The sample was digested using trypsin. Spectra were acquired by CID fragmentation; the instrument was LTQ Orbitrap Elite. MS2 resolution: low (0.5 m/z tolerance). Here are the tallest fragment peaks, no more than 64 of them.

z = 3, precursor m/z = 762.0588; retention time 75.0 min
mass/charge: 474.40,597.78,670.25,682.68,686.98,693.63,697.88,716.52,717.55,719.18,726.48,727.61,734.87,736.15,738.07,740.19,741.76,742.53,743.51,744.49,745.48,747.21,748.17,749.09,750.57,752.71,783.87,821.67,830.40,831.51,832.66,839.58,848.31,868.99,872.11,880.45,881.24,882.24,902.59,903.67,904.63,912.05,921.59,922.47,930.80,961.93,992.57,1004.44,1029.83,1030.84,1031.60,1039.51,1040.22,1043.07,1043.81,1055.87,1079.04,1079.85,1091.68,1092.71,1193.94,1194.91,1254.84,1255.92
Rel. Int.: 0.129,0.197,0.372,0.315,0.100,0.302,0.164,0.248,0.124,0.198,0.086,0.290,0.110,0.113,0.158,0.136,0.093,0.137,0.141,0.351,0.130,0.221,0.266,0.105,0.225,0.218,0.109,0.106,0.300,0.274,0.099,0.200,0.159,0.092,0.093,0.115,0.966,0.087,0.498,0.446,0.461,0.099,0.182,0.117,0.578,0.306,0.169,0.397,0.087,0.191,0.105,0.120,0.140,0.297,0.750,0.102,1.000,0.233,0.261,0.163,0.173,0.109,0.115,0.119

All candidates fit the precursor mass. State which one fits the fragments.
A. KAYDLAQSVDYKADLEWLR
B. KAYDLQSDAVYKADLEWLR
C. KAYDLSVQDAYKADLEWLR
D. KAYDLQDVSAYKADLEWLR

B fits best. Matched b and y fragment ions: 16 for A, 21 for B, 15 for C and 17 for D.

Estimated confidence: very strong, 99%
Ion assignments: 474.40 -> y3; 716.52 -> y5; 902.59 -> y7; 1030.84 -> y8; 682.68 -> y11(2+); 740.19 -> y12(2+); 783.87 -> y13(2+); 961.93 -> y16(2+); 1043.07 -> y17(2+); 1079.04 -> y18(2+); 921.59 -> b8; 992.57 -> b9; 1091.68 -> b10; 1254.84 -> b11; 727.61 -> b13(2+); 1055.87 -> b18(2+); 717.55 -> y5 iso1; 922.47 -> b8 iso1; 1092.71 -> b10 iso1